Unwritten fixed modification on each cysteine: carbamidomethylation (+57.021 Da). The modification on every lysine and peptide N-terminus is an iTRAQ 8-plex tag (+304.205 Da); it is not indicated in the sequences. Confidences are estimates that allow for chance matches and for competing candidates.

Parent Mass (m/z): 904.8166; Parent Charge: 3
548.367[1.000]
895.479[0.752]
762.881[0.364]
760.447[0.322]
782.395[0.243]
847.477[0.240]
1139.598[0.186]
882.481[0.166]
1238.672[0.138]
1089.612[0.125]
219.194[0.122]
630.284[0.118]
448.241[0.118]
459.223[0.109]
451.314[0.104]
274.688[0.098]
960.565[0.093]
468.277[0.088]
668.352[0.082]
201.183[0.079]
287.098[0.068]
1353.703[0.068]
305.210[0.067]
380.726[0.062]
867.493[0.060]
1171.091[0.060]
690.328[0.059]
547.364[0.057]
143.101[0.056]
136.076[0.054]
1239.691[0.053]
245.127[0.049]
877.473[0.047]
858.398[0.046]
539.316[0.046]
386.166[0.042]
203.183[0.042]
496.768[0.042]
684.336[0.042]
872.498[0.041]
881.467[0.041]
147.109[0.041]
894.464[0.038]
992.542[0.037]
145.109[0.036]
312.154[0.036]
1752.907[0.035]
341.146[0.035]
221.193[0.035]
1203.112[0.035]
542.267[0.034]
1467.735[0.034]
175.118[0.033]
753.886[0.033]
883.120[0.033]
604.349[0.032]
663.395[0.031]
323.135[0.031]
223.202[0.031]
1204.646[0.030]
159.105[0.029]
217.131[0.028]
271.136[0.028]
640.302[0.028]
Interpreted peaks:
y1	451.314
y2	548.367
y2++	274.688
y3	663.395
y4	760.447
y4++	380.726
y5	847.477
y6	960.565
y7	1089.612
b1	468.277
b2	539.316
b3	668.352
b4	782.395
b5	895.479
b6	992.542
b7	1139.598
b8	1238.672
b9	1353.703
b10	1467.735
b5-H2O	877.473
internal-PF-CO	217.131
internal-PF	245.127
internal-DNG	287.098
internal-VDNG	386.166
internal-PFVD	459.223
internal-PFVDNG	630.284
immonium Y	136.076
whole tag	305.210
Top candidate: YAENLPFVDNGVEISPDPK
Reliability: 99%
Calculated monoisotopic mass: 2711.4268 Da; Matched intensity: 68%; Bond coverage: 17 of 18; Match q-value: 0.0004; Source protein: Ubiquitin carboxyl-terminal hydrolase (PHATRDRAFT_18008, B7FRR1); Organism: Phaeodactylum tricornutum; Precursor neutral mass: 2711.428 Da

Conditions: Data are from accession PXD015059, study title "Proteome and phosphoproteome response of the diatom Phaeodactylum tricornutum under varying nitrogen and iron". Species sampled: Phaeodactylum tricornutum. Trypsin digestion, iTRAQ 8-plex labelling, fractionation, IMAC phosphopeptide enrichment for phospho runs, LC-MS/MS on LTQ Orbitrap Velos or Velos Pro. Sample conditions: material: cells. The proteins were cleaved with trypsin. Note that the instrument was LTQ Orbitrap Velos.